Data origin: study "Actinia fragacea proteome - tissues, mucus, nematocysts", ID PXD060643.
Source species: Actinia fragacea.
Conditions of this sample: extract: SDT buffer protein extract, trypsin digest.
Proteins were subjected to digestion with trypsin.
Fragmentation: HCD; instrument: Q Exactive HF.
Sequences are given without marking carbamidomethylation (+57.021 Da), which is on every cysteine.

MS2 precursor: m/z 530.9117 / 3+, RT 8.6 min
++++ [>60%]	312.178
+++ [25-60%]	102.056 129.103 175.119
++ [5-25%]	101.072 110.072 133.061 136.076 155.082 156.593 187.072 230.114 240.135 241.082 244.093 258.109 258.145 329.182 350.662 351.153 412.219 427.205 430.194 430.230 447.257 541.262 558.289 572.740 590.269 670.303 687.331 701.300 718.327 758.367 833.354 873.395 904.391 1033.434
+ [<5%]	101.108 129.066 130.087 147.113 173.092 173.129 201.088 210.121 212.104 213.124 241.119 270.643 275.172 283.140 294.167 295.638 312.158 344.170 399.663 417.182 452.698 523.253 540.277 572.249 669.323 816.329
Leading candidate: KEATQEADQYDHR, 99%
Mods: none
Monoisotopic mass: 1589.7070 Da
Explained intensity: 84%
Bond coverage: 11 of 12
Precursor neutral mass: 1589.713 Da
Cleavage: one end was not made by the enzyme
Identified fragments:
mz,ion
101.072,Imm-Q
101.108,a1
102.056,Imm-E
110.072,Imm-H
136.076,Imm-Y
155.082,int AT-18
156.593,y2^2
173.092,int AT
175.119,y1
187.072,int AD
201.088,int EA
212.104,int TQ-18
230.114,int TQ
240.135,b2-18
241.119,b2-17
244.093,int DQ
258.109,int QE
258.145,b2
270.643,b5-18^2
294.167,y2-18
295.638,y4^2
312.158,b3-17
312.178,y2
329.182,b3
344.170,b6^2
350.662,y5-18^2
351.153,y5-17^2
412.219,b4-18
417.182,y6^2
427.205,y3
430.194,int EATQ
430.230,b4
452.698,y7^2
540.277,b5-18
541.262,b5-17
558.289,b5
572.740,y9-17^2
590.269,y4
669.323,b6-18
670.303,b6-17
687.331,b6
701.300,y5-17
718.327,y5
758.367,b7
816.329,y6-17
833.354,y6
873.395,b8
904.391,y7
1033.434,y8